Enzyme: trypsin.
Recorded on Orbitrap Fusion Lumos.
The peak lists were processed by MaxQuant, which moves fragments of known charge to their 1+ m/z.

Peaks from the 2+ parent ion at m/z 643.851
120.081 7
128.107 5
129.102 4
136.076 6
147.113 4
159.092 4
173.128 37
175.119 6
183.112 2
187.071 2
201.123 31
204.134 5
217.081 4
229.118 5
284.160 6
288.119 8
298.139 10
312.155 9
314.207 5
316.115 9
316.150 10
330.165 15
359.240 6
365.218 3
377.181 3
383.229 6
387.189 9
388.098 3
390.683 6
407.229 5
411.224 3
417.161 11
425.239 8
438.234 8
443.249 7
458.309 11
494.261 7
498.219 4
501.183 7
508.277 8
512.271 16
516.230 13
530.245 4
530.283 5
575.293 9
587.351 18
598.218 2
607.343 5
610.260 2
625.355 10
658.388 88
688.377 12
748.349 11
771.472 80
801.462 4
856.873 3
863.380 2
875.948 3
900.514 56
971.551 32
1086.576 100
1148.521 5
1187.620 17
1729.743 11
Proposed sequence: VTDAEIAEVLAR
Reliability: firm
Elemental formula: C55H95N15O20; Calculated mass: 1285.6878 Da; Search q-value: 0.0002; Measured neutral mass: 1285.687 Da; Order not shown by the fragments: L10-A11
Fragment matches: y10 (1086.576), y6 (658.388), y7 (771.472), y8 (900.514), a2 (173.128), y9 (971.551), b2 (201.123), y5 (587.351), y11 (1187.620), b5 (516.230), internal TDAE (417.161), y4 (458.309), b3 (316.150), b3-H2O (298.139), internal DAE (316.115), b4 (387.189), internal TDA (288.119), y3 (359.240), y1 (175.119), internal EV (229.118), b5-H2O (498.219), internal TD (217.081), b2-H2O (183.112), internal DA (187.071)